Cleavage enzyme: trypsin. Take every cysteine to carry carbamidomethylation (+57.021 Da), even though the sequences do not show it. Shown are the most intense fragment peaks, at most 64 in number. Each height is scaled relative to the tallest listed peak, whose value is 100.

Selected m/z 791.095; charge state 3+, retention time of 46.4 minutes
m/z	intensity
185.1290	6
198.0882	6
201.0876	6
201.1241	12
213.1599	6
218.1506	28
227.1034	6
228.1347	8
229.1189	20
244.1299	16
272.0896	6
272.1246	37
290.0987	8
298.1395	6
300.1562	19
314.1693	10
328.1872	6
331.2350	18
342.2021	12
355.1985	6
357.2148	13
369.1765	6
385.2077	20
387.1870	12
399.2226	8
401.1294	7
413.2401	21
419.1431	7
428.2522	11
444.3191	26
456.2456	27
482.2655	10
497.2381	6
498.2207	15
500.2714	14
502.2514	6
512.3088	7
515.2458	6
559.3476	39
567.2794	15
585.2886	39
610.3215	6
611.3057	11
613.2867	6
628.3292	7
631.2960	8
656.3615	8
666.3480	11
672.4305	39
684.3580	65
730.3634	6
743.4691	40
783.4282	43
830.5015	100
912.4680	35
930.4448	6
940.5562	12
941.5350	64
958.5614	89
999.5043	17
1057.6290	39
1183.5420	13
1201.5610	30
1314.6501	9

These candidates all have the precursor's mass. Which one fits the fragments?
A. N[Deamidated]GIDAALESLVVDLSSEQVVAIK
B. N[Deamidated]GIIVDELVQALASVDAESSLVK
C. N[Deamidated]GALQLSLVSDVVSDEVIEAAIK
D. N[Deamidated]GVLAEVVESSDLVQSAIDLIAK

N[Deamidated]GVLAEVVESSDLVQSAIDLIAK, labeled D.

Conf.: 99%
Assignments:
  830.50 y8
  958.56 y9
  684.36 b7
  941.54 y9-NH3
  783.43 b8
  743.47 y7
  1057.63 y10
  559.35 y5
  585.29 b6
  672.43 y6
  272.12 b3
  912.47 b9
  1201.56 b12
  218.15 y2
  456.25 b5
  444.32 y4
  413.24 int. VLAE
  229.12 int. EV
  385.21 b4
  300.16 int. AEV
  331.24 y3
  999.50 b10
  244.13 a3
  567.28 b6-H2O
  357.21 a4
  1183.54 b12-H2O
  201.12 y2-NH3
  342.20 int. IDL
  387.19 int. SAID
  940.56 y9-H2O
  666.35 b7-H2O
  428.25 a5
  314.17 int. LAE
  1314.65 b13
  290.10 int. SSD
  228.13 int. VQ
  399.22 int. AEVV
  656.36 a7
  419.14 int. ESSD
  185.13 int. LA
  213.16 int. VL
  201.09 int. AE
  272.09 int. SSD-H2O
  328.19 int. EVV